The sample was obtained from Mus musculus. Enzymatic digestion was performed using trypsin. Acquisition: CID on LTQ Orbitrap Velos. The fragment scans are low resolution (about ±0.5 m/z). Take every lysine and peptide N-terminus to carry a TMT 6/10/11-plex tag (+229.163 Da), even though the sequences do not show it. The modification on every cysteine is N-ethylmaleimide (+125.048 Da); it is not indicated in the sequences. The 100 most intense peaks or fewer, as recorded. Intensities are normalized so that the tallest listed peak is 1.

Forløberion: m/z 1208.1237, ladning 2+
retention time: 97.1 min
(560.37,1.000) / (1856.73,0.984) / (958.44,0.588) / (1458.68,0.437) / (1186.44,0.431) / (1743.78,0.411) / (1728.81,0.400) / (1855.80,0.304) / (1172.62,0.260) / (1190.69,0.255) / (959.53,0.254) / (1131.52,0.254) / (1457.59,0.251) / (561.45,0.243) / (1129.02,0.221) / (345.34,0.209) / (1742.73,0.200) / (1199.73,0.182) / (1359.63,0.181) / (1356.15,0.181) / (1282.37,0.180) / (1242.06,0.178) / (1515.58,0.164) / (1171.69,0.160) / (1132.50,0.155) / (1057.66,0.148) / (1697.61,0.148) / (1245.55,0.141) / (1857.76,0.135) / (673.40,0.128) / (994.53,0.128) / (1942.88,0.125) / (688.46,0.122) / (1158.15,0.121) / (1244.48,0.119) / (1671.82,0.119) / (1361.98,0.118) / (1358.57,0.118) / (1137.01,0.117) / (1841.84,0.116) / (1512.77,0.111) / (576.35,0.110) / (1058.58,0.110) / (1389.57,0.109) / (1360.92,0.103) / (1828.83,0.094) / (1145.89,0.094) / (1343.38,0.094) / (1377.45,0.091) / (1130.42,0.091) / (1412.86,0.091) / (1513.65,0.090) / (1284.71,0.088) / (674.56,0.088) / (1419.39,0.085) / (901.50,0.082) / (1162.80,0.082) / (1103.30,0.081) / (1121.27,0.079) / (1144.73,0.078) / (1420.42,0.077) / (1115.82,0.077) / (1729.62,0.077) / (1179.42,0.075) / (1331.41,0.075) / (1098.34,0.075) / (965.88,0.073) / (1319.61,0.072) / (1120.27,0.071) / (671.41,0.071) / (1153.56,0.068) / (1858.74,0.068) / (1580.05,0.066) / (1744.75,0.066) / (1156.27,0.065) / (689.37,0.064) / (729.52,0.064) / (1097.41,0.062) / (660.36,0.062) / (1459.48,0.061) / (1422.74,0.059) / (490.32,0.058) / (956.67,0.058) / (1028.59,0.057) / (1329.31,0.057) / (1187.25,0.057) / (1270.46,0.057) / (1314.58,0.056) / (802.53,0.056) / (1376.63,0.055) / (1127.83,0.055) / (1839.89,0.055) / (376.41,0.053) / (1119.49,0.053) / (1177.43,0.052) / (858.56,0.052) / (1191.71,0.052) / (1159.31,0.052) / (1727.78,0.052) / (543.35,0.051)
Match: N(deam)ETLGGTCLNVGCIPSK
Confidence: strong
Chemical formula: C98[13C]8H173N23[15N]2O34S2
Precursor error: +4.2 ppm
Explained intensity: 35%
Bonds covered: 11 of 16
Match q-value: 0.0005
Organism: Mus musculus
Peaks accounted for: 376.41 (y1); 560.37 (y3); 673.40 (y4); 901.50 (y5); 958.44 (y6); 1057.66 (y7); 1171.69 (y8); 1284.71 (y9); 1512.77 (y10); 1727.78 (y13); 688.46 (b4); 802.53 (b6); 1131.52 (b8); 1244.48 (b9); 1358.57 (b10); 1457.59 (b11); 1742.73 (b13); 1855.80 (b14); 543.35 (y3-NH3); 1153.56 (y8-H2O); 671.41 (b4-NH3); 660.36 (a4); 561.45 (y3 13C); 689.37 (b4 13C); 959.53 (y6 13C); 1058.58 (y7 13C); 1132.50 (b8 13C); 1513.65 (y10 13C)